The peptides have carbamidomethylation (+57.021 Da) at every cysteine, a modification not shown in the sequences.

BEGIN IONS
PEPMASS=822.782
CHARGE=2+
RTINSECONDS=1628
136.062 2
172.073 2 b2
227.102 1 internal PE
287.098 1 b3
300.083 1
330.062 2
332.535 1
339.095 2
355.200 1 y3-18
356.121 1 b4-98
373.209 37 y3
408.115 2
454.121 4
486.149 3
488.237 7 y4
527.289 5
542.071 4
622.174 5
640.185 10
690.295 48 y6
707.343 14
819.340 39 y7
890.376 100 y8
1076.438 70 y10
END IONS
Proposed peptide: GNDS(ph)DGEAESDDPEK 99%
Molecular formula: C59H90N17O36P; Monoisotopic mass: 1643.5472 Da; Source protein: Vacuolar protein sorting-associated protein 4B (Vps4b, P46467); Residues: 99-113; Neutral mass: 1643.549 Da

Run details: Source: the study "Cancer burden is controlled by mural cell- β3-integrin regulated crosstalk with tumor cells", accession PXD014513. Taxonomy: Mus musculus. The study asks how beta3-integrin on mural cells (pericytes) controls paracrine crosstalk with tumor cells. Phosphoproteomes were compared between wild-type and beta3-integrin-null pericytes, and between B16F0 melanoma cells treated for 24 hours with conditioned medium from wild-type or beta3-integrin-null pericytes. Peptides were generated by digestion with trypsin. Analysis was carried out on Q Exactive Plus.